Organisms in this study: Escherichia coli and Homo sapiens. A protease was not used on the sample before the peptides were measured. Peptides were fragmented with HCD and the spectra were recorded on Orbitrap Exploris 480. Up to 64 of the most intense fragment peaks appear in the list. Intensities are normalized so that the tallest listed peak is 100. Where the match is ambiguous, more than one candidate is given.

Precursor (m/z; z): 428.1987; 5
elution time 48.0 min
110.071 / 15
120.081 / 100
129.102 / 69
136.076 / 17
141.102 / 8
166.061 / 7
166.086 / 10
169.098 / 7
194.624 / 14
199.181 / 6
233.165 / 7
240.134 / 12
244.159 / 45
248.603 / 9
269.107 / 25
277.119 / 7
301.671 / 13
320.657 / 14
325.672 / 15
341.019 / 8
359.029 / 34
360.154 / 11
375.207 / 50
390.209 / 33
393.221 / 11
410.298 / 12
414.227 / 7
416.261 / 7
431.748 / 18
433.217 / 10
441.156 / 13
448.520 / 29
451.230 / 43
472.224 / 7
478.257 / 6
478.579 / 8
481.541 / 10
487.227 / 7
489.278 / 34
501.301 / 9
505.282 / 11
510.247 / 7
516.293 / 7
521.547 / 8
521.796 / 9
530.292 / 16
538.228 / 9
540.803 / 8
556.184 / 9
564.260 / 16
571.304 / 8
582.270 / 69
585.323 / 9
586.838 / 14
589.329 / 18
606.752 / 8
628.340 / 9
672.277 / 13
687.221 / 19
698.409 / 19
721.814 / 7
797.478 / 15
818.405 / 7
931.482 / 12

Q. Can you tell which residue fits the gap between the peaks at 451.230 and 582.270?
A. Measured gap 131.040 versus residue mass 131.040: a match to methionine (M).

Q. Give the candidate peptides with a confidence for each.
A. MHGDMDQKERDVIMREF (0.99)

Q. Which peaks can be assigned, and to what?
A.
  110.071 imm H
  120.081 imm F
  166.086 y1
  269.107 b2
  277.119 y2-H2O
  433.217 y3-H2O
  441.156 b4
  448.520 b11^3+
  451.230 y3
  481.541 b12^3+
  564.260 y4-H2O
  582.270 y4
  672.277 b11^2+
  687.221 b6
  721.814 b12^2+

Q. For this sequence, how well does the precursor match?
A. That is an error of +1.0 ppm, since the calculated m/z is 428.1983.